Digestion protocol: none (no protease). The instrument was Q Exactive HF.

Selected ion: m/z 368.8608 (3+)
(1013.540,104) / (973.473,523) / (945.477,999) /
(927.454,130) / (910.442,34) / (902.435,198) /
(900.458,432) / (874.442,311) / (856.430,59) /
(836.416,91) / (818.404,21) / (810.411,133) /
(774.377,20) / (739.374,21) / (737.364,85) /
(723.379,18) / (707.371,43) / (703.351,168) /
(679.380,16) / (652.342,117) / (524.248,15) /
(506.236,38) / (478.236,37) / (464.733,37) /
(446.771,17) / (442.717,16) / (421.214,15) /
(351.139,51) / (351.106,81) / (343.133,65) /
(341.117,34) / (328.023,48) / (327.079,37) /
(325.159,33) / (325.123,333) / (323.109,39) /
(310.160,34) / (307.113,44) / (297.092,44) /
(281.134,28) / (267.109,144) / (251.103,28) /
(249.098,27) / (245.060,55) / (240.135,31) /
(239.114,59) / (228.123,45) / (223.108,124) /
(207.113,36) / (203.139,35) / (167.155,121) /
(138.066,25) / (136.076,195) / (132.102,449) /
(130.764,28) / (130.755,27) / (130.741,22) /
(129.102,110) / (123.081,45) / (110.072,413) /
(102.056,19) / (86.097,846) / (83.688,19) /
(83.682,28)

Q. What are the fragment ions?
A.
  132.102 y1
  203.139 y2
  267.109 b2
  524.248 b4
  652.342 b5
  739.374 b6
  902.435 b7
  973.473 b8
  249.098 b2-H2O
  506.236 b4-H2O
  442.717 b7-H2O^2+
  478.236 b8-H2O^2+
  239.114 a2
  874.442 a7
  945.477 a8
  223.108 internal SY-CO
  251.103 internal SY
  86.097 immonium L/I
  102.056 immonium E
  110.072 immonium H
  136.076 immonium Y

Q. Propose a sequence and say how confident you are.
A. HEKEKSYAL, 99%

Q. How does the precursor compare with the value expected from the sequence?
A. Expected m/z 368.8610; deviation -0.5 ppm.

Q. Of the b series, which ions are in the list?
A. b2, b4, b5, b6, b7 and b8.

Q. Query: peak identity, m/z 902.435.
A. Ion b7 is the peak at m/z 902.435: the first 7 residues (HEKEKSY), charge 1+.

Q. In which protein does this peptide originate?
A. Zinc finger and SCAN domain-containing protein 18 (ZSCAN18, Q8TBC5), residues 463 to 471.